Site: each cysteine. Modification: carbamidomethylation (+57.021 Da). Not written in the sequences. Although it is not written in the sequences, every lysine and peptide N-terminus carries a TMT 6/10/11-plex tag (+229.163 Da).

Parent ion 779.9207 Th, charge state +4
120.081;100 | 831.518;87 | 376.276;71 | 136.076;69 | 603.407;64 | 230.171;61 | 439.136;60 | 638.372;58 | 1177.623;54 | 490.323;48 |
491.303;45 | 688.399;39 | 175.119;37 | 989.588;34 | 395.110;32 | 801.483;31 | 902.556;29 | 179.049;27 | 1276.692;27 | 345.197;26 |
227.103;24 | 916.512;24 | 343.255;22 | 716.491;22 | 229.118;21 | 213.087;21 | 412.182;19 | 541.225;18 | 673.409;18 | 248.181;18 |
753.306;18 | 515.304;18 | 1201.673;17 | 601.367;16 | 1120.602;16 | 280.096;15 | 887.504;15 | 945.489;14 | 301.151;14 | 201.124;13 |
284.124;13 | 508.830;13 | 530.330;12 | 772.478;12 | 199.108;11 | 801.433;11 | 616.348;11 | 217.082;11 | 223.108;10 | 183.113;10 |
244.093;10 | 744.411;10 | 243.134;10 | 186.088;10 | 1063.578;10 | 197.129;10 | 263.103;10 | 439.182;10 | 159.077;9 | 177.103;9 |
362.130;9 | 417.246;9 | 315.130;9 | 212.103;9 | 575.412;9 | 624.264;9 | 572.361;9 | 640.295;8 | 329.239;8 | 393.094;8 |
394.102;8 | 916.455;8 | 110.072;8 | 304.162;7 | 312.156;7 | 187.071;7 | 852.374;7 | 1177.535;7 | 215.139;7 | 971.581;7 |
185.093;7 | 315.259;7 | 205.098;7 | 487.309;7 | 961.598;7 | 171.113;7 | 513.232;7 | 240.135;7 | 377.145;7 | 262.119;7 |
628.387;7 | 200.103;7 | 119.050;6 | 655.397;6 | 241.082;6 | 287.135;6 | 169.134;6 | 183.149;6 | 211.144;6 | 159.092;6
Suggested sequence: LFILDASPDPEGQEVVGGFDLSALIER
Confidence: high
PTMs: only the fixed ones
Formula: C138[13C]4H223N32[15N]O45
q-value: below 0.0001
Protein match: Circadian clock oscillator protein KaiC (kaiC, Q79PF4)
Position in protein: 103-129
Order not shown by the fragments: P8-D9, P10-V15
Peak assignments: y_1 +R at 175.119 | y_2 +E at 304.162 | y_3 +I at 417.246 | y_4 +L at 530.330 | y_5 +A at 601.367 | y_6 +S at 688.399 | y_7 +L at 801.483 | y_8 +D at 916.512 | y_9 +F at 1063.578 | y_10 +G at 1120.602 | y_11 +G at 1177.623 | y_12 +V at 1276.692 | b_1 +L at 343.255 | b_2 +F at 490.323 | b_3 +I at 603.407 | b_4 +L at 716.491 | b_5 +D at 831.518 | b_6 +A at 902.556 | b_7 +S at 989.588 | b_9 +PD at 1201.673 | y_2-17 at 287.135 | b_7-18 at 971.581 | a_1 at 315.259 | a_3 at 575.412 | a_7 at 961.598 | GGF internal at 262.119 | PEG internal at 284.124 | EGQ internal at 315.130 | GGFD internal at 377.145 | PEGQ internal at 412.182 | PDPE internal at 439.182 | PEGQE internal at 541.225 | PDPEGQ internal at 624.264 | PEGQEV internal at 640.295 | imm F at 120.081 | intact tag at 230.171

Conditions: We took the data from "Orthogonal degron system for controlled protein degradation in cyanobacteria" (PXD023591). Derived from Synechococcus elongatus PCC 7942 = FACHB-805. Recorded for this sample: strain: PCC 7942; method: TMT labelling, nanoLC-MS/MS Q Exactive HF-X, HCD DDA; mixed conditions: uninduced, 2 h induced, 4 h induced degron system (3 replicates each). Protease: trypsin.